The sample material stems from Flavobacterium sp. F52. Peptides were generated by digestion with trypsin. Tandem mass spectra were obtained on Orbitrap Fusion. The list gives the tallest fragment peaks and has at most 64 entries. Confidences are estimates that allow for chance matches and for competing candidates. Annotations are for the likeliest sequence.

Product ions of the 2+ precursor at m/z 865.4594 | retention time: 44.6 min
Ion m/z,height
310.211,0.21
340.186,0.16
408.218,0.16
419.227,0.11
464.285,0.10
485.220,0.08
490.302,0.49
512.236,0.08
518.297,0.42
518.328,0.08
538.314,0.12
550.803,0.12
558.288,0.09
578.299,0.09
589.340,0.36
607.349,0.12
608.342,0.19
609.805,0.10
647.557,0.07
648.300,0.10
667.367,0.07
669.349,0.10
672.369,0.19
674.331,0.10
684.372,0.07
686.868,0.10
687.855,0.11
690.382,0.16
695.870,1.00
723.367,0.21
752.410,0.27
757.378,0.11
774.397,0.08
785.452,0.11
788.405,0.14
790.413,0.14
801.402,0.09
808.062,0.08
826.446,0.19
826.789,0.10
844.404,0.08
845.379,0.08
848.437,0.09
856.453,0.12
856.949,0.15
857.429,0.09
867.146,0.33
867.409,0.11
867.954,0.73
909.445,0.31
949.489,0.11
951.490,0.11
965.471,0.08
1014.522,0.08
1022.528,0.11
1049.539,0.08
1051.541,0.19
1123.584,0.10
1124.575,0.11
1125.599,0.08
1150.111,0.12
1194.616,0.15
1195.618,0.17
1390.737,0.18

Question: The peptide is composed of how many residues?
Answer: Length: 15 residues.

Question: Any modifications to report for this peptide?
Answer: No, none to report.

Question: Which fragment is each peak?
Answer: int. LPV = 310.211; b3 = 340.186; y3 = 408.218; b4-H2O = 419.227; b5-H2O = 518.297; b6-H2O = 589.340; b6 = 607.349; y5 = 608.342; y12-H2O²⁺ = 686.868; b7-H2O = 690.382; y12²⁺ = 695.870; y6 = 723.367; y13²⁺ = 752.410; p-H2O²⁺ = 856.453; p-NH3²⁺ = 856.949; y7 = 909.445; y8 = 1022.528; y9 = 1123.584; y10 = 1194.616; y10 isotope = 1195.618; y12 = 1390.737

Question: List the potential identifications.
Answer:
- EPLPVATIWDISFNK (confidence 99%)